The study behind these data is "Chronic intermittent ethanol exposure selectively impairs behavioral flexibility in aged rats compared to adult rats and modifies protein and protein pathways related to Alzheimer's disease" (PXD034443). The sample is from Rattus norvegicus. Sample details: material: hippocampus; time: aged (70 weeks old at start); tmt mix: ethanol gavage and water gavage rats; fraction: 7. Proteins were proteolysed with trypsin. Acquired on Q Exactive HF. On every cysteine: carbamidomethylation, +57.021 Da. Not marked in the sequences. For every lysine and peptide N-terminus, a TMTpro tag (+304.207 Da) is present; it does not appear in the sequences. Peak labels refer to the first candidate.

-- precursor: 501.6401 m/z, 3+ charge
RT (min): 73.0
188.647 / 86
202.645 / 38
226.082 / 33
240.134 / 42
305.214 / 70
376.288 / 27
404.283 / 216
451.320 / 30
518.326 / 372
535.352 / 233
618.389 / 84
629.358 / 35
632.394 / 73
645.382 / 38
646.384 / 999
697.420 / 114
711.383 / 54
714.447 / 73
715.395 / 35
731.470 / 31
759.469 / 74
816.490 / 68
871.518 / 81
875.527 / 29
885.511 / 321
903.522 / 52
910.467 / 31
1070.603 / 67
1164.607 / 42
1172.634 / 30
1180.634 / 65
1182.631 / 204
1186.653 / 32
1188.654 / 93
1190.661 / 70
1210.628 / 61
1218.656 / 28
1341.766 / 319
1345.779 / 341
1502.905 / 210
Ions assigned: -
Candidate sequences: not identified